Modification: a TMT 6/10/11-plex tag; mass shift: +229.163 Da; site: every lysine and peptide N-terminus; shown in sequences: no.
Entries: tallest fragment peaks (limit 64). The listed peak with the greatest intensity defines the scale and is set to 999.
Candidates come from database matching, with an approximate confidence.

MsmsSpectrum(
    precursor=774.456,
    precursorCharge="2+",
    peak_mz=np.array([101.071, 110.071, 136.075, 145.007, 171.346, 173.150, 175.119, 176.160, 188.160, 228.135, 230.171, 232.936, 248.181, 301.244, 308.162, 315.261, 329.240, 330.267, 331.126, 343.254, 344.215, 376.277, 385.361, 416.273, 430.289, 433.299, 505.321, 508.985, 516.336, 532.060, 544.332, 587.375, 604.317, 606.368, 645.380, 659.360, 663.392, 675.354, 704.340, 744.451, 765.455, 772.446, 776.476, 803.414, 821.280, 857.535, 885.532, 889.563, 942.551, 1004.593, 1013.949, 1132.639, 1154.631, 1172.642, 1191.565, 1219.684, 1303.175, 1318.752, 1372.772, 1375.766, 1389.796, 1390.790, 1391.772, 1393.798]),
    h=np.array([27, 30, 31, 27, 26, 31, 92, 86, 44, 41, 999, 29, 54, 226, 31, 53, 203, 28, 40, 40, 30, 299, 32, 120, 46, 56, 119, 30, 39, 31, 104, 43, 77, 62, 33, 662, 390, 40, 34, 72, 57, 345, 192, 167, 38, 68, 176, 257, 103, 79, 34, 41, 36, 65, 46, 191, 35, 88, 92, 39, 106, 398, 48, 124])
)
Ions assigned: 376.277: y1 +K, 505.321: y2 +E, 606.368: y3 +T, 663.392: y4 +G, 776.476: y5 +I, 889.563: y6 +L, 1004.593: y7 +D, 1132.639: y8 +Q, 1219.684: y9 +S, 329.240: b1 +V, 416.273: b2 +S, 544.332: b3 +Q, 659.360: b4 +D, 772.446: b5 +L, 885.532: b6 +I, 942.551: b7 +G, 1172.642: b9 +TE, 645.380: y4-H2O, 1154.631: b9-H2O, 301.244: a1, 516.336: a3, 744.451: a5, 857.535: a6, 765.455: p-H2O(2+), 331.126: int SQD, 101.071: immonium Q, 230.171: cleaved tag
Candidate sequences: {"VSQDLIGTEK": 0.99}
Mods: only the fixed ones | Monoisotopic mass: 1546.8972 Da | Explained intensity: 69% | Bonds covered: 9 of 9 | Protein match: IKBKB interacting protein (IKBIP, A0A8C0QDP1) | Observed mass: 1546.897 Da | Residues the ladder does not order: none

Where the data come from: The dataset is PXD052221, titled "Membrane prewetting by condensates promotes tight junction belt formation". In terms of species, the sample is from Canis lupus familiaris. Sample details: strain: MDCK-II. Enzymatic digestion was performed using trypsin. MS instrument: Orbitrap Fusion Lumos.